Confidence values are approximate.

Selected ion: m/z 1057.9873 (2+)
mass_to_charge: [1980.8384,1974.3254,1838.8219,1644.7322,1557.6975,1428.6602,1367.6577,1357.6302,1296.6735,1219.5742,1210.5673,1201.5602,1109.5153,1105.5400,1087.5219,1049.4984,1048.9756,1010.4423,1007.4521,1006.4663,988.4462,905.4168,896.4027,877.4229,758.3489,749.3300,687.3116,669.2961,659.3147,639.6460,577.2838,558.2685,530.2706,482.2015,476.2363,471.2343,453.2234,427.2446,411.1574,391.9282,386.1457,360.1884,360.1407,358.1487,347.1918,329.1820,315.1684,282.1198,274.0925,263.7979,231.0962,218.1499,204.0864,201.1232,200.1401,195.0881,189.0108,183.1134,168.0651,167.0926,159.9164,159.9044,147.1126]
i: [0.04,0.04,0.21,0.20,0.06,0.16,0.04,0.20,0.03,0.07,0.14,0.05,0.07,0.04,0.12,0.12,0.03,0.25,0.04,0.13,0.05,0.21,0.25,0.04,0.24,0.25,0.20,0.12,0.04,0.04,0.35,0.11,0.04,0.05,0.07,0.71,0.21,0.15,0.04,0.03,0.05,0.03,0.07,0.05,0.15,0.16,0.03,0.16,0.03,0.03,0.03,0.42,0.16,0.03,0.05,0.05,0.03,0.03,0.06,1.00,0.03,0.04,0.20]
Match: [Carbamidomethyl]-LYHSEAFTVNFGDTEEAK [0.50] or LYH[Carbamidomethyl]SEAFTVNFGDTEEAK [0.35]
Same sequence; the site is what is uncertain.
Organism: Homo sapiens
Neutral mass: 2113.960 Da
Peak labels for the leading candidate: 471.2343 -> b3, 218.1499 -> y2, 577.2838 -> y5, 1010.4423 -> y9, 896.4027 -> y8, 749.3300 -> y7, 758.3489 -> b6, 905.4168 -> b7, 453.2234 -> b3-H2O, 687.3116 -> b5, 1357.6302 -> y12, 1644.7322 -> y15, 147.1126 -> y1, 329.1820 -> y3-H2O, 1428.6602 -> y13, 347.1918 -> y3, 1210.5673 -> y11, 1006.4663 -> b8, 1087.5219 -> b9-H2O, 669.2961 -> b5-H2O, 558.2685 -> b4, 1109.5153 -> y10, 476.2363 -> y4, 360.1407 -> int. TEE, 1219.5742 -> b10, 1557.6975 -> y14, 988.4462 -> b8-H2O, 1201.5602 -> b10-H2O, 200.1401 -> y2-H2O, 1105.5400 -> b9, 530.2706 -> a4, 659.3147 -> a5, 877.4229 -> a7, 1048.9756 -> parent-H2O 2+, 315.1684 -> int. TVN, 201.1232 -> y2-NH3, 231.0962 -> int. TE

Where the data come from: The sample material stems from Homo sapiens. Experimental condition: material: cerebrospinal fluid. Cleaved with trypsin. These spectra were measured on Q Exactive. The software merged each recognised isotope cluster into one peak at charge 1.